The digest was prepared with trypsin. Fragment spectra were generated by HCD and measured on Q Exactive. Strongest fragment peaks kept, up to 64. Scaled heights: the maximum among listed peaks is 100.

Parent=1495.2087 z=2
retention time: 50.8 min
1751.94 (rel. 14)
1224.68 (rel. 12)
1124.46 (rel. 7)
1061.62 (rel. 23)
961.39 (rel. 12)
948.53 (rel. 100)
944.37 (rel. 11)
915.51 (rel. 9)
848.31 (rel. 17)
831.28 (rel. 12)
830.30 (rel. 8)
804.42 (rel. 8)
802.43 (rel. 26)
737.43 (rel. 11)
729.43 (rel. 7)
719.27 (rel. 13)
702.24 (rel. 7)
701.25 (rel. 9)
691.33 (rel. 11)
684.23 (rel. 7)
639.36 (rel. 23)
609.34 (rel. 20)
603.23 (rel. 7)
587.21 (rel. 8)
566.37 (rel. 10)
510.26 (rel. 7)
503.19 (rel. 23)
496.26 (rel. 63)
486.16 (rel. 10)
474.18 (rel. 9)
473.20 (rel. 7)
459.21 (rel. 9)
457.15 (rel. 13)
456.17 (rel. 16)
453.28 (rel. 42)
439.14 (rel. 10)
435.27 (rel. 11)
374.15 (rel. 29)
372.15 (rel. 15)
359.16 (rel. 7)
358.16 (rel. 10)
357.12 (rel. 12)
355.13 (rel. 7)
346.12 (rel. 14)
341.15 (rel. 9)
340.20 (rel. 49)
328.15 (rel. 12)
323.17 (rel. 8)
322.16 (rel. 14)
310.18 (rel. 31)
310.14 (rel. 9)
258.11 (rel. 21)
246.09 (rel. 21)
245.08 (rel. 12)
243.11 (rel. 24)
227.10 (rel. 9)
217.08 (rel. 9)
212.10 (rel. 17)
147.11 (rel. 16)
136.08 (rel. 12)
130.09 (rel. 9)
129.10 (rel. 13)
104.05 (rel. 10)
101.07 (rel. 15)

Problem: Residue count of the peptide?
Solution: Residue count: 24.

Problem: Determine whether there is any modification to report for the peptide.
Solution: No reportable modification.

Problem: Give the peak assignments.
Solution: 101.07: Q immonium; 104.05: M immonium; 129.10: y1-18; 130.09: y1-17; 136.08: Y immonium; 147.11: y1; 212.10: internal NP; 217.08: internal TD; 227.10: internal PE; 243.11: internal NQ; 245.08: internal DE; 246.09: b2; 258.11: internal QE; 310.14: internal PET-18; 310.18: y2; 328.15: internal PET; 340.20: internal PNK; 341.15: internal NPE; 346.12: internal ETD; 357.12: b3-17; 358.16: internal DEL; 359.16: internal QET; 372.15: internal NQE; 374.15: b3; 453.28: internal LPNK; 459.21: internal TDEL; 473.20: internal NQET; 474.18: internal QETD; 486.16: b4-17; 496.26: y3; 503.19: b4; 587.21: b5-17; 609.34: y4; 639.36: internal PNKIW; 691.33: internal PETSLY; 701.25: b6-18; 702.24: b6-17; 719.27: b6; 737.43: y5; 802.43: internal PNKIWY; 830.30: b7-18; 831.28: b7-17; 848.31: b7; 944.37: b8-17; 948.53: y7; 961.39: b8; 1061.62: y8; 1124.46: b9; 1224.68: y9; 1751.94: y14

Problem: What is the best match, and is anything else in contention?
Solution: MNQETDELYNPETSLYLPNKIWYK
Confidence: 0.90

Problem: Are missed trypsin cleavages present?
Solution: 1 in total, after K20.